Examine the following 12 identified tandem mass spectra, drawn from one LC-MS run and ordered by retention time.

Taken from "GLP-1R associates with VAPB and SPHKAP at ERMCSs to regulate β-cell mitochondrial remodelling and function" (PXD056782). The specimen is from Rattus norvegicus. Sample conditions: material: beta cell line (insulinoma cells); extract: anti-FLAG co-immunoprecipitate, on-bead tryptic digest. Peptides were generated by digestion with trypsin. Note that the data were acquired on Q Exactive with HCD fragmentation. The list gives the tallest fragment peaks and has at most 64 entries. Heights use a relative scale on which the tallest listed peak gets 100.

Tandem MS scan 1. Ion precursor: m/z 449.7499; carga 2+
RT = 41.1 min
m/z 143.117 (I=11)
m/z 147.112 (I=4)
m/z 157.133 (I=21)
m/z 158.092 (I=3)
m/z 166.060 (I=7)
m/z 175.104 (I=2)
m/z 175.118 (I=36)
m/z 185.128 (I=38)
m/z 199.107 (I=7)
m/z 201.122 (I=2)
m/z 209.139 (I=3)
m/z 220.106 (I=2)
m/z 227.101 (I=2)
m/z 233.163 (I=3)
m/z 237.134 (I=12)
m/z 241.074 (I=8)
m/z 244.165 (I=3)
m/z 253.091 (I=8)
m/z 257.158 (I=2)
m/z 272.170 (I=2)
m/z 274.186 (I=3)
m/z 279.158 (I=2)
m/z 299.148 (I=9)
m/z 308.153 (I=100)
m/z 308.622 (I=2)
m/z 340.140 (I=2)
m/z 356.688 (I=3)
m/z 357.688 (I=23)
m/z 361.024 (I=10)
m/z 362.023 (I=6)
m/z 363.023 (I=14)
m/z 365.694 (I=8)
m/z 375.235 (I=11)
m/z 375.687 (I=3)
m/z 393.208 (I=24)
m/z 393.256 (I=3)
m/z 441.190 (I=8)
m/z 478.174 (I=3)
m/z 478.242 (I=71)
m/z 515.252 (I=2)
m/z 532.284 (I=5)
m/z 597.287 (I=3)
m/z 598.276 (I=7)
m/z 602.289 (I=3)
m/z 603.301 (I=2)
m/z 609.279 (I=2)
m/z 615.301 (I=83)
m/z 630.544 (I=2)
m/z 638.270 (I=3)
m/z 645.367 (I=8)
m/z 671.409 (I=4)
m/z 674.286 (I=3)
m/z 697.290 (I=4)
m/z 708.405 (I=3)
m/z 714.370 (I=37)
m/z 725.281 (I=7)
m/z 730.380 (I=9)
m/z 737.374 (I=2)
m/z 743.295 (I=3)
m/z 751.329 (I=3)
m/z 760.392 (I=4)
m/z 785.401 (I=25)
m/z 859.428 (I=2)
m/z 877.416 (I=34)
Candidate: IAVHCTVR
Estimated probability: 99%
Fragment assignments: a2 157.133, y1-17 158.092, y1 175.118, b2 185.128, internal TV 201.122, internal VH-28 209.139, internal VH 237.134, internal HC 241.074, y2-17 257.158, y2 274.186, y5-18^2+ 299.148, y5^2+ 308.153, internal VHC 340.140, y6^2+ 357.688, y3 375.235, y7^2+ 393.208, internal VHCT 441.190, y4 478.242, y5-18 597.287, y5-17 598.276, y5 615.301, y6 714.370, y7 785.401

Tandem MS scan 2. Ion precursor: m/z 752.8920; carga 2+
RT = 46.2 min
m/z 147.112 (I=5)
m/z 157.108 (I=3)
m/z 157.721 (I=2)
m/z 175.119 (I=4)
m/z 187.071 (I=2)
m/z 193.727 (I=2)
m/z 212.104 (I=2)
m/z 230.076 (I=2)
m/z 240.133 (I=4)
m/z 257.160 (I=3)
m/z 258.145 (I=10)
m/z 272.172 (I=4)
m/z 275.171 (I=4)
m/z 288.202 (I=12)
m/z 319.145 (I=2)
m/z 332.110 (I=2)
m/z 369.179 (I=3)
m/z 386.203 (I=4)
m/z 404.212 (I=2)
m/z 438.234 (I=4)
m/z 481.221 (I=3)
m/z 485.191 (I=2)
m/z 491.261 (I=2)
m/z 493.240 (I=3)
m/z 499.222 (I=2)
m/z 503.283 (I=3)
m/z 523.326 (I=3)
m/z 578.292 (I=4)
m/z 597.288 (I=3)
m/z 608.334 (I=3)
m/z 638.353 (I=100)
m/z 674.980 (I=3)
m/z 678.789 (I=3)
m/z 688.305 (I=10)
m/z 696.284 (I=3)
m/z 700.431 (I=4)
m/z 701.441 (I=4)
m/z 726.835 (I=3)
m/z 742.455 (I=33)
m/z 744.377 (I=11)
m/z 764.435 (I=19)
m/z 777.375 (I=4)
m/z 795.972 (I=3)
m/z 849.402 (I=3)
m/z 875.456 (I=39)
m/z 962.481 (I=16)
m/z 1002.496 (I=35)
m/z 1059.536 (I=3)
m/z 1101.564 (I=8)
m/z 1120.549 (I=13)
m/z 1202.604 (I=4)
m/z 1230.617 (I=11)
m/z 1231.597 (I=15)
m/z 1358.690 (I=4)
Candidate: RPVFVSSNDVEQK
Estimated probability: 90%
Fragment assignments: y1 147.112, y2-18 257.160, y2-17 258.145, y2 275.171, y3-18 386.203, y3 404.212, b9-17^2+ 493.240, y4 503.283, precursor-17^2+ 744.377, b9 1002.496, b10 1101.564, b11 1230.617, b12 1358.690

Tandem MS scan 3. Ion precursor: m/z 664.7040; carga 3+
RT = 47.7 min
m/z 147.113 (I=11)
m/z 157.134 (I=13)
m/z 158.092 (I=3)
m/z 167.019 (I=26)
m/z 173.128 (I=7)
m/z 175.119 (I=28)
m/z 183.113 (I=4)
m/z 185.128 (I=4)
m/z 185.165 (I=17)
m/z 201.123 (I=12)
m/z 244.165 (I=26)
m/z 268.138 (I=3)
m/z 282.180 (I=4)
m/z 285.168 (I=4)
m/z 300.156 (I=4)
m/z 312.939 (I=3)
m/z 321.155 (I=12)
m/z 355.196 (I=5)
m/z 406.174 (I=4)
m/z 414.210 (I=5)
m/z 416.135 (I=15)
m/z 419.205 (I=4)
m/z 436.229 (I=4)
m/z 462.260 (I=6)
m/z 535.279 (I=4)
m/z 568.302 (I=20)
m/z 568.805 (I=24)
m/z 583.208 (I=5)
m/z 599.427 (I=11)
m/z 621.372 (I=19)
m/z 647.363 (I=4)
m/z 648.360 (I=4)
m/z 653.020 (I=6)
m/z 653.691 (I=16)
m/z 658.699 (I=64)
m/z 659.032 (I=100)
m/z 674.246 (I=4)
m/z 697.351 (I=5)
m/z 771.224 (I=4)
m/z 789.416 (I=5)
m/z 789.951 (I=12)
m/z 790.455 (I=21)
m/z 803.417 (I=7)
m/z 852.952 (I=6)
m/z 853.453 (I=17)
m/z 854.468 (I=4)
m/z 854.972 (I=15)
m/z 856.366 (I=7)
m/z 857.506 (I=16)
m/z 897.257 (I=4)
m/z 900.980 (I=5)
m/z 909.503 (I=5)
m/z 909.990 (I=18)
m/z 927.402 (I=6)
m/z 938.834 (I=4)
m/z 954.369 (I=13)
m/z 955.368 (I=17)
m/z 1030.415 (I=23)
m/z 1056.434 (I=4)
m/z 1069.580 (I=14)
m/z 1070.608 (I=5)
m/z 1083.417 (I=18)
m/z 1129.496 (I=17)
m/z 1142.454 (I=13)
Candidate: QREPQKRPDEEVLVLR
Estimated probability: 99%
Fragment assignments: y1-17 158.092, y1 175.119, b2-17 268.138, b2 285.168, b3 414.210, b7^2+ 462.260, b9^2+ 568.302, b9^2+ isotope 568.805, y5 599.427, precursor-18^3+ 658.699, precursor-17^3+ 659.032, b11^2+ 697.351, y13^2+ 789.951, y13^2+ isotope 790.455, b13^2+ 803.417, b14^2+ 852.952, y14^2+ 854.468, y7 857.506, b15-17^2+ 900.980, b15^2+ 909.503, y9 1069.580

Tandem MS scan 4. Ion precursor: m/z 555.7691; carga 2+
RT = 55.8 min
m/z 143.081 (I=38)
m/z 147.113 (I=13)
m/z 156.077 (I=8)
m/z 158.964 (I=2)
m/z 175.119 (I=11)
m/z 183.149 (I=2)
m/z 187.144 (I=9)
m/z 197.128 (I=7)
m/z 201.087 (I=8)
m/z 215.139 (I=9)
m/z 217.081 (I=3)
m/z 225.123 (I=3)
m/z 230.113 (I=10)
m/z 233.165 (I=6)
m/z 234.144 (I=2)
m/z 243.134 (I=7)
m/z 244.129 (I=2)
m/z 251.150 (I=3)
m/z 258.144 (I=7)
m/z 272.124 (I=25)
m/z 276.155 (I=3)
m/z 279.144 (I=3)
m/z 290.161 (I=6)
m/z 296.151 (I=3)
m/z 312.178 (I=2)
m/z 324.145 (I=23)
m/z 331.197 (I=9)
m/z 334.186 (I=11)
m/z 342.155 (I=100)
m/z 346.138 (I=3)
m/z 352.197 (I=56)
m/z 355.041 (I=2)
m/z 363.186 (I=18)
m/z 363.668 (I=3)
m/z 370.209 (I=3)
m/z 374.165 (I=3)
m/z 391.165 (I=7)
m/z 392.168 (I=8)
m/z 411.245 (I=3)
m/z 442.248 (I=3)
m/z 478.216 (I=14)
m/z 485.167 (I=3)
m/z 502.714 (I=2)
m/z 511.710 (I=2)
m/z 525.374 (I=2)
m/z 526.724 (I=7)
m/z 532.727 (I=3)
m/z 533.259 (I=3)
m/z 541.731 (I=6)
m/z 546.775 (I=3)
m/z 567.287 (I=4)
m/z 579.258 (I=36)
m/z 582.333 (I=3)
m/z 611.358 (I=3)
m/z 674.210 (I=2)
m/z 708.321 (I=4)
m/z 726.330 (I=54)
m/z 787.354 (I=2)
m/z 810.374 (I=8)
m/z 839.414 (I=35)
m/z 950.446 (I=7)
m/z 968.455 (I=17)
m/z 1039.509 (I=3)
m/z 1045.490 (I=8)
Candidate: AAELFTDSEK
Estimated probability: 99%
Fragment assignments: b2 143.081, y1 147.113, internal AE 201.087, internal EL-28 215.139, internal TD 217.081, internal EL-18 225.123, internal EL 243.134, a3 244.129, y2-18 258.144, b3 272.124, y2 276.155, y3 363.186, y6^2+ 363.668, y4 478.216, y5 579.258, y6-18 708.321, y6 726.330, y7 839.414, y8-18 950.446, y8 968.455

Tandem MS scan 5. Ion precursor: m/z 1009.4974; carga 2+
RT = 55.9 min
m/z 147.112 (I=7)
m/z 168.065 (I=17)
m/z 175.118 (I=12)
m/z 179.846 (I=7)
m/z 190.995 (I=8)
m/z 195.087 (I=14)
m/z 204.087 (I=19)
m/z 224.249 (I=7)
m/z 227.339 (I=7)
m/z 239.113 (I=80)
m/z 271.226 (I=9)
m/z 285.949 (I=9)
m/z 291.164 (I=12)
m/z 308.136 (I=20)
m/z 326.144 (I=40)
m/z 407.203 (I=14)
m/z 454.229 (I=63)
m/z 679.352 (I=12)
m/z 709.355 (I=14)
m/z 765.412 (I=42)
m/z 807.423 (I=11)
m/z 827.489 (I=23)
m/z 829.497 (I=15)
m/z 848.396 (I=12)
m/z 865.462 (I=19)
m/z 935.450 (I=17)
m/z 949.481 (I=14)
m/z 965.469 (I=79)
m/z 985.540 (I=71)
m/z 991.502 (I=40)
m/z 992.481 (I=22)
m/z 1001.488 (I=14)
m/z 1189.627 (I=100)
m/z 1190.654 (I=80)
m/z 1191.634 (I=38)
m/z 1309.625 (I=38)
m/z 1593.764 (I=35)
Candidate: THSVNGITEEANPTIYSGK
Estimated probability: 90%
Fragment assignments: y1 147.112, b2 239.113, y3 291.164, b3-18 308.136, b3 326.144, b4-18 407.203, y4 454.229, b7 709.355, y7 765.412, y12 1309.625, y15 1593.764

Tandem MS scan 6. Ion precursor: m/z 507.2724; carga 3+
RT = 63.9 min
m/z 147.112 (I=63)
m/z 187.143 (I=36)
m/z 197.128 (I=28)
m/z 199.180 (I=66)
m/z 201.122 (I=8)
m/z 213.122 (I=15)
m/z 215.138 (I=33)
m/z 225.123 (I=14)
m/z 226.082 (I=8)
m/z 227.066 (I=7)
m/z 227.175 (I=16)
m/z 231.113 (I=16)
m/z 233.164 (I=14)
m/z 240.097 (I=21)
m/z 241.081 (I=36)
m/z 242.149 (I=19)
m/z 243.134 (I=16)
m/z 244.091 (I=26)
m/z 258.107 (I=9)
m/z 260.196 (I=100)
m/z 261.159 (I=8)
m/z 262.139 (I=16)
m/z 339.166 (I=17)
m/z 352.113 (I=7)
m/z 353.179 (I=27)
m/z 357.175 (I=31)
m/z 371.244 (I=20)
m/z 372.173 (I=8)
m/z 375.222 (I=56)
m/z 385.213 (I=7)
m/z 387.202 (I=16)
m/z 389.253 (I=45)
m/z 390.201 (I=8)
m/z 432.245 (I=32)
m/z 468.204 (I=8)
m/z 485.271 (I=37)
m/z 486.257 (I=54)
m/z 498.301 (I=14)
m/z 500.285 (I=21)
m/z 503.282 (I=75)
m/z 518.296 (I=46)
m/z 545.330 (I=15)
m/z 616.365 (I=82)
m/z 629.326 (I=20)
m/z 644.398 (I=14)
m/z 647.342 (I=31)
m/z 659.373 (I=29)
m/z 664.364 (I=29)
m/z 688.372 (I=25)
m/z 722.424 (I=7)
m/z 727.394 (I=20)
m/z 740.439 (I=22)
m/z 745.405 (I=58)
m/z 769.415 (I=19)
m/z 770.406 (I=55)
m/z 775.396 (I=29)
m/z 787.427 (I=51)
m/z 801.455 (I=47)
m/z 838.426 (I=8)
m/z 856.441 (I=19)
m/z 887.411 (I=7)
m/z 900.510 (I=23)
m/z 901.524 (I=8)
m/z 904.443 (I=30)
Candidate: KFLEEQEIQDLK
Estimated probability: 99%
Fragment assignments: y1 147.112, internal LE-28 215.138, internal LE-18 225.123, internal FL-28 233.164, internal EQ-18 240.097, internal IQ 242.149, internal LE 243.134, internal QD 244.091, internal EQ 258.107, y2 260.196, internal FL 261.159, internal IQD 357.175, b3-18 371.244, internal LEE 372.173, y3 375.222, b3 389.253, internal FLE 390.201, y4-18 485.271, y4-17 486.257, b4-18 500.285, y4 503.282, b4 518.296, y5 616.365, b5-18 629.326, b5 647.342, y6-18 727.394, y6 745.405, b6 775.396, y7-17 856.441, b7-17 887.411, b7 904.443

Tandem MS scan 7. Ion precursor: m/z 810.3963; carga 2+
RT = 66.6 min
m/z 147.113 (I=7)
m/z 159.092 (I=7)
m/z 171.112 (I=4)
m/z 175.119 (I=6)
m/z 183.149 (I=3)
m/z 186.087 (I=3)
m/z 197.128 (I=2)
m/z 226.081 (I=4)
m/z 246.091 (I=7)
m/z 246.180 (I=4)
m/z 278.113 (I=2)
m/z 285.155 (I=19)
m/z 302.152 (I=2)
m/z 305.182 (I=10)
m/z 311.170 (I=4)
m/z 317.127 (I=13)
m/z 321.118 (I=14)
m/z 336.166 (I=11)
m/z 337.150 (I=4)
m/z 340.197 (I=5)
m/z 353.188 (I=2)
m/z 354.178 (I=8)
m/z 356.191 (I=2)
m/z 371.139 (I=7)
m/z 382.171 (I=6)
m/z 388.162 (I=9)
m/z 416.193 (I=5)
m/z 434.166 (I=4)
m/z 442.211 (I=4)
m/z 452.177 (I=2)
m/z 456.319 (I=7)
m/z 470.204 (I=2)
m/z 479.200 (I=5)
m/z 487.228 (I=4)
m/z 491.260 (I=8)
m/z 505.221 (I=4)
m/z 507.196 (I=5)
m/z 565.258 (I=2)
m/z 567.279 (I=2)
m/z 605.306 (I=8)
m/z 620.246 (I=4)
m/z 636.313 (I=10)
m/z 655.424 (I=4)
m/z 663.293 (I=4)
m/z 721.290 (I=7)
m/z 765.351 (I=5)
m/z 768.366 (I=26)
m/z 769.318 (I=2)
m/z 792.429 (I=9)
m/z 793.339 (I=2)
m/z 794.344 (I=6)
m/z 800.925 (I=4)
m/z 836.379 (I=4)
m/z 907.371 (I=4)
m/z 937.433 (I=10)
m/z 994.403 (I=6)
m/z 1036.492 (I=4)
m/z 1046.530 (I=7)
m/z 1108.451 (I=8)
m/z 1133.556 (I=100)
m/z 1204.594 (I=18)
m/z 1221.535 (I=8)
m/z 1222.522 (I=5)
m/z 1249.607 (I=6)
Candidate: VANMAPVTAEGFQER
Estimated probability: 99%
Fragment assignments: b2 171.112, y1 175.119, b3 285.155, internal ANM 317.127, internal ANMA 388.162, b4 416.193, b5-17 470.204, b5 487.228, y10^2+ 567.279, y5 636.313, y6 765.351, y7 836.379, y8 937.433, y9 1036.492, y10 1133.556, y11 1204.594

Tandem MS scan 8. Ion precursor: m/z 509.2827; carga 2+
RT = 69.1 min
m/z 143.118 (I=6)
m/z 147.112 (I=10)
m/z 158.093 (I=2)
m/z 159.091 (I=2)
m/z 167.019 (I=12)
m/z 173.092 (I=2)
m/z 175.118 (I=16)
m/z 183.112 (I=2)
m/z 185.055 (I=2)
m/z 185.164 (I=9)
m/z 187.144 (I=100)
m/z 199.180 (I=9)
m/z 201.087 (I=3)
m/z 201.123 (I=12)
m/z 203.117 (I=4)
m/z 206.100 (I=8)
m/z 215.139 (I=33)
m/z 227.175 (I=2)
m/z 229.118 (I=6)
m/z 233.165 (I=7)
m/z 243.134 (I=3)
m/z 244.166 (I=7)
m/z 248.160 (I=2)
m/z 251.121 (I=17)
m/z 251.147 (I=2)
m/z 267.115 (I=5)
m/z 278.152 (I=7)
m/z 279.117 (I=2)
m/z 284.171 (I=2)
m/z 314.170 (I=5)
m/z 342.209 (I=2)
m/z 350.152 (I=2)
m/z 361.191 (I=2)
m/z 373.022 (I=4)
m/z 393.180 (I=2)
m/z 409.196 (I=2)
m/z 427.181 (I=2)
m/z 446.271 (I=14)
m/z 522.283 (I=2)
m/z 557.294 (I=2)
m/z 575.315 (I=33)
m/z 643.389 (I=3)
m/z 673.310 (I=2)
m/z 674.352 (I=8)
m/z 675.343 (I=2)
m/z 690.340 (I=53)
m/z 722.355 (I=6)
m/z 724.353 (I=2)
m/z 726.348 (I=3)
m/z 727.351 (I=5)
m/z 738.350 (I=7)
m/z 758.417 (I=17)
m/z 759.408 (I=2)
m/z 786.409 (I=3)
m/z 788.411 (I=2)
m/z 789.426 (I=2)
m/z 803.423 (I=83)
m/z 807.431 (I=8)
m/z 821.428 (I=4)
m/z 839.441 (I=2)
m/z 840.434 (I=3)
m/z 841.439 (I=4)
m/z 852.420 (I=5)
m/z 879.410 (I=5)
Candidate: TLLDESLAR
Estimated probability: 99%
Fragment assignments: y1-17 158.093, y1 175.118, internal SL-18 183.112, a2 187.144, internal LL-28 199.180, internal SL 201.123, b2 215.139, internal LL 227.175, internal LD 229.118, y3-17 342.209, y4 446.271, y5 575.315, y6-17 673.310, y6 690.340, y7 803.423

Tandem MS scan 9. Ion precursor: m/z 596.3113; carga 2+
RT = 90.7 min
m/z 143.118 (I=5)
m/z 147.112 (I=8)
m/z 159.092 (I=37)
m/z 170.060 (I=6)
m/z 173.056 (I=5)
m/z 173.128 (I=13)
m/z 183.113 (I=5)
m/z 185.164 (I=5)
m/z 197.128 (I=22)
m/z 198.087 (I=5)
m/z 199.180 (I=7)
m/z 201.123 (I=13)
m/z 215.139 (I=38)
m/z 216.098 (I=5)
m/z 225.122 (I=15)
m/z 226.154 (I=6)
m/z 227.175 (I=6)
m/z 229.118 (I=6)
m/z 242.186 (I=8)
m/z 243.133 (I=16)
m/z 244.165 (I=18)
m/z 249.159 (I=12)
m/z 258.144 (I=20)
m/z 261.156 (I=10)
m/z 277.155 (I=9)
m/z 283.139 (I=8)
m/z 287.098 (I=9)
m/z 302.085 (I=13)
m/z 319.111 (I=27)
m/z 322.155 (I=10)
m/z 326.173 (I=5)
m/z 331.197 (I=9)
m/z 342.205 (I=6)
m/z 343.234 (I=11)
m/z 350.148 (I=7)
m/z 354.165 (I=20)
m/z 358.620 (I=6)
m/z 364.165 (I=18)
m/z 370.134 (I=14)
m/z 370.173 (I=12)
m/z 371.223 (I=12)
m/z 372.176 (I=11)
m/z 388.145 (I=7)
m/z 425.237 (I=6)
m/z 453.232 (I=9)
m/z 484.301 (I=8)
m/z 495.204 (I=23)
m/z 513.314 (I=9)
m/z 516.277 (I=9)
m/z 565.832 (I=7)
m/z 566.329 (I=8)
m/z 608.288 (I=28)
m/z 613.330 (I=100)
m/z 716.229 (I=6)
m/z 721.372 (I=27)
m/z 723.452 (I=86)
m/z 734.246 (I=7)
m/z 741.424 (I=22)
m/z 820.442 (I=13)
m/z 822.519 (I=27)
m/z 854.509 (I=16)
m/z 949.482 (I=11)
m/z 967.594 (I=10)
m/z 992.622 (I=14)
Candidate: ELEVLLMCNK
Estimated probability: 99%
Fragment assignments: y1 147.112, a2 215.139, b2-18 225.122, b2 243.133, y2 261.156, b3-18 354.165, y3 364.165, b3 372.176, b4-18 453.232, y4 495.204, y5 608.288, y6 721.372, y7 820.442, y8 949.482
Likely also present: SLGIVPLPLQR/2 at m/z 596.87, with b2 201.123, b3 258.144, y4 513.314, y6 723.452, y7 822.519, y9 992.622

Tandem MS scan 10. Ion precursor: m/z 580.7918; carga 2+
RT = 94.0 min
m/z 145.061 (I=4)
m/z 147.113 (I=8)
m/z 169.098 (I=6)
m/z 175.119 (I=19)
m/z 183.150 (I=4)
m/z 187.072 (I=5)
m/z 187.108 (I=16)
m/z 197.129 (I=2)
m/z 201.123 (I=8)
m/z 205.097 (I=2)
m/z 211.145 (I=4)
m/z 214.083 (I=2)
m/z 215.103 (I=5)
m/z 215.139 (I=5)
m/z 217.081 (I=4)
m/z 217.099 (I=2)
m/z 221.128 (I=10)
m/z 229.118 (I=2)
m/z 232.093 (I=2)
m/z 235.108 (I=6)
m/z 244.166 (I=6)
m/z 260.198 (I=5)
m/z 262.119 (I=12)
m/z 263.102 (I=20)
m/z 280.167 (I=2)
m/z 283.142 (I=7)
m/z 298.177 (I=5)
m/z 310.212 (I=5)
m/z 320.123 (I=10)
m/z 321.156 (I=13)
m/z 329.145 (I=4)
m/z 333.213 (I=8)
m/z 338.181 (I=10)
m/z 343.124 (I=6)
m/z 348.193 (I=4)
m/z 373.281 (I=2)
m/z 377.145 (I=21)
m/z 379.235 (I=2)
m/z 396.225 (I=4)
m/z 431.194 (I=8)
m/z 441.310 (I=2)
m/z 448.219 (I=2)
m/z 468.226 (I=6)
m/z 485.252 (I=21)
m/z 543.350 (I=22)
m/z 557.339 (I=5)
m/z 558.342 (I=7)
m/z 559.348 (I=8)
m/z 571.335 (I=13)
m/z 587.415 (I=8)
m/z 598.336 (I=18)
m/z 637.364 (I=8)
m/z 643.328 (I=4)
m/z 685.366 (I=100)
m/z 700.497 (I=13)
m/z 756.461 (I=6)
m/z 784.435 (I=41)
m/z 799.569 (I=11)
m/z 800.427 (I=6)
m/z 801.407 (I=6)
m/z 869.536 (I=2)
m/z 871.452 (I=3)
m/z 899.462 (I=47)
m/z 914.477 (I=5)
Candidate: GGFDVSLFYR
Estimated probability: 99%
Fragment assignments: internal VS-18 169.098, y1 175.119, internal VS 187.108, internal SL 201.123, internal GF 205.097, internal DV 215.103, internal FD-28 235.108, b3 262.119, internal FD 263.102, internal GFD 320.123, y2-17 321.156, y2 338.181, internal SLF 348.193, b4 377.145, y3-17 468.226, y3 485.252, y4 598.336, y5 685.366, y6 784.435, y7 899.462

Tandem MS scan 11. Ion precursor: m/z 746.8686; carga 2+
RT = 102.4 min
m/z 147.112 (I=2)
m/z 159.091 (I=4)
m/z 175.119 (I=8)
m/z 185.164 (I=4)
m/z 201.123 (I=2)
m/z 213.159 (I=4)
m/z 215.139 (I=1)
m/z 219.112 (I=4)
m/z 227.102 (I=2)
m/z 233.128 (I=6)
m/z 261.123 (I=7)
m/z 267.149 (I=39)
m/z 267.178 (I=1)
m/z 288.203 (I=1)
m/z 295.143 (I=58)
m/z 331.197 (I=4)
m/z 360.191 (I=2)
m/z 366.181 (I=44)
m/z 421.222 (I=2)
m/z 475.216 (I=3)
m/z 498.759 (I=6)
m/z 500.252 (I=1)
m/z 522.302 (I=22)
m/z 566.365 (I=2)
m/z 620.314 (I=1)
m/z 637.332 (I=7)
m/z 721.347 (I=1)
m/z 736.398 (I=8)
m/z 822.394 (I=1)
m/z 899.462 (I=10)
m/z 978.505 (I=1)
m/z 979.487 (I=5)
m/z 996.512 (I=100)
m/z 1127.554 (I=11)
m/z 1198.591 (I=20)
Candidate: FFAMPYVDSFIR
Estimated probability: 99%
Fragment assignments: y1 175.119, internal FA 219.112, internal PY-28 233.128, internal PY 261.123, a2 267.149, y2 288.203, b2 295.143, y6-17^2+ 360.191, b3 366.181, internal PYVD 475.216, y8^2+ 498.759, y4 522.302, y5 637.332, y6 736.398, y7 899.462, y8-18 978.505, y8-17 979.487, y8 996.512, y9 1127.554, y10 1198.591

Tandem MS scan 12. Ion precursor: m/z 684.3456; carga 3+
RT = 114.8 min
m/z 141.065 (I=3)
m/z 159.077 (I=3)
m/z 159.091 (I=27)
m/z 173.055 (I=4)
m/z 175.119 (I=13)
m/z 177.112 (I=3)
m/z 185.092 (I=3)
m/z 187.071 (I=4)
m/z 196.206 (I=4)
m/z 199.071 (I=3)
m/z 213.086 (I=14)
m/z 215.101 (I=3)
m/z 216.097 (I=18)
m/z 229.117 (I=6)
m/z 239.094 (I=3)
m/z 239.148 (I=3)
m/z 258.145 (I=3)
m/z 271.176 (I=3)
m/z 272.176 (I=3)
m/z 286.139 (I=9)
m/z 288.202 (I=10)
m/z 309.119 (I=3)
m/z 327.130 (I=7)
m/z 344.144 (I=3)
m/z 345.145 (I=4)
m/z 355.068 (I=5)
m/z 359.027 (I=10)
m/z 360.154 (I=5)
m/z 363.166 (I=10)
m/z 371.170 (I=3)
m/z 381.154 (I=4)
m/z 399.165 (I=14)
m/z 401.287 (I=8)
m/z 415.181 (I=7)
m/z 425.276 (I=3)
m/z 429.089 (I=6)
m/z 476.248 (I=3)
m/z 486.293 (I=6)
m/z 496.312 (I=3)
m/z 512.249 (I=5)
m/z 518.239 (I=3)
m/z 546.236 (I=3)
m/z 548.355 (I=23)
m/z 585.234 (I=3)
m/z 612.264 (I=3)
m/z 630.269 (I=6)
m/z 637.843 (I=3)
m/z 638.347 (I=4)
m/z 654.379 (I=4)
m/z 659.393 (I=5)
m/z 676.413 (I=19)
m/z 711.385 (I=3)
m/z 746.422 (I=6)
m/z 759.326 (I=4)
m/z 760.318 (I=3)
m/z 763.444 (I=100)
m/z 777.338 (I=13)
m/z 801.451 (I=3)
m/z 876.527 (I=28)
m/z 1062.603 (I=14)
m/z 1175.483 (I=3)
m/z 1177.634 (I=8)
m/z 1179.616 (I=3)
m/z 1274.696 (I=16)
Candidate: ADVESQFPDWISQFLLR
Estimated probability: 99%
Fragment assignments: a2 159.077, immonium W 159.091, y1 175.119, internal PD-28 185.092, b2 187.071, internal PD 213.086, internal DV 215.101, internal SQ 216.097, internal VE 229.117, a3 258.145, y2-17 271.176, b3 286.139, y2 288.202, internal DVE 344.144, internal FPD 360.154, internal SQF 363.166, internal PDW 399.165, y3 401.287, b4 415.181, internal ISQF 476.248, internal PDWI 512.249, internal FPDW 546.236, y4 548.355, b6-18 612.264, b6 630.269, y10^2+ 637.843, y10^2+ isotope 638.347, y5-17 659.393, y5 676.413, y11^2+ 711.385, y6-17 746.422, b7-18 759.326, b7-17 760.318, y6 763.444, b7 777.338, y7 876.527, y8 1062.603, b10 1175.483, y9 1177.634, y10 1274.696